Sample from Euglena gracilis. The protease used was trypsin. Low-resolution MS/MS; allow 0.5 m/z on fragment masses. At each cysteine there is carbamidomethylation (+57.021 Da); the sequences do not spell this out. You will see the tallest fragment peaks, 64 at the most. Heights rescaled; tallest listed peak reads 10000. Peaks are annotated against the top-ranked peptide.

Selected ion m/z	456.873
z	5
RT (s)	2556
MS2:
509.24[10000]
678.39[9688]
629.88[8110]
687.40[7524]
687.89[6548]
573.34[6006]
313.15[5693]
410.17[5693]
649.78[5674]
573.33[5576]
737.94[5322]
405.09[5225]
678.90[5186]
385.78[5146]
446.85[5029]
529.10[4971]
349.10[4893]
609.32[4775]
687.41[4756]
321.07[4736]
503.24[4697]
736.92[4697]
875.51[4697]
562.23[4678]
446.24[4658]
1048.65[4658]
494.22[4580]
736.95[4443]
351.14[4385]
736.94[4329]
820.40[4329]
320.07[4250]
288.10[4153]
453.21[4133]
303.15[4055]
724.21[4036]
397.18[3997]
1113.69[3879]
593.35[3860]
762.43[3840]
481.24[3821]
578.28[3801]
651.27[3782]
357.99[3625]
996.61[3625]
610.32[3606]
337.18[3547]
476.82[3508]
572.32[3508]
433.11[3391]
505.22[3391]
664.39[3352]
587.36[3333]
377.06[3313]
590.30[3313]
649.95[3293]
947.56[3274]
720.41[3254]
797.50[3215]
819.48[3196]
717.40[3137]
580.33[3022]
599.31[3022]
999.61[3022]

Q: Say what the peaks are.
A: 349.10 y3 +TTK | 720.41 y6 +DKK | 819.48 y7 +V | 947.56 y8 +K | 573.34 y10²⁺ +VV | 629.88 y11²⁺ +L | 687.40 y12²⁺ +D | 736.92 y13²⁺ +V | 509.24 b5

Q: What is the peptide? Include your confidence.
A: VPTPNVSIVDLVVKVDKKTTK
Estimated confidence: high